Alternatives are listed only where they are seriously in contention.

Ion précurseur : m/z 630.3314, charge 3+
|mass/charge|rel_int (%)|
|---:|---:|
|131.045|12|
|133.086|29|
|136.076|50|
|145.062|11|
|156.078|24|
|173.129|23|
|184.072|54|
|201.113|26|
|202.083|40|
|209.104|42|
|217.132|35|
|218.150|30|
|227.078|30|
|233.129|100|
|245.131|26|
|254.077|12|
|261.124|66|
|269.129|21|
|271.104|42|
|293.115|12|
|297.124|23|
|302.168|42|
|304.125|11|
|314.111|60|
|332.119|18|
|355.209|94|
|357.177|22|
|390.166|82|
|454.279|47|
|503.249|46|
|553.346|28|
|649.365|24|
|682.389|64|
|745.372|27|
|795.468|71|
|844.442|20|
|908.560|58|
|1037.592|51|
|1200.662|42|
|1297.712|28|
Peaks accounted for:
* 218.150 = y2
* 355.209 = y3
* 454.279 = y4
* 553.346 = y5
* 682.389 = y6
* 795.468 = y7
* 908.560 = y8
* 1037.592 = y9
* 1200.662 = y10
* 1297.712 = y11
* 649.365 = y11++
* 131.045 = b1
* 332.119 = b3
* 227.078 = b2-H2O
* 314.111 = b3-H2O
* 304.125 = a3
* 184.072 = NS-H2O internal
* 202.083 = NS internal
* 209.104 = HA internal
* 217.132 = FP-CO internal
* 233.129 = PY-CO internal
* 245.131 = FP internal
* 261.124 = PY internal
* 293.115 = YE internal
* 390.166 = PYE internal
* 503.249 = PYEL internal
* 745.372 = PYELLE internal
* 136.076 = immonium Y
Call: (+43.01)-SNSLFPYELLEVVHAK 65%

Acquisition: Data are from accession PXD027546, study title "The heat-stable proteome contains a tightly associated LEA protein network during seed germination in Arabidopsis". The sample analysed here came from Arabidopsis thaliana. Experimental condition: strain: Col-0; genotype: wild type; extract: heat-stable protein fraction. Protein digestion was performed with trypsin. Acquisition details: instrument Q Exactive HF, fragmentation HCD.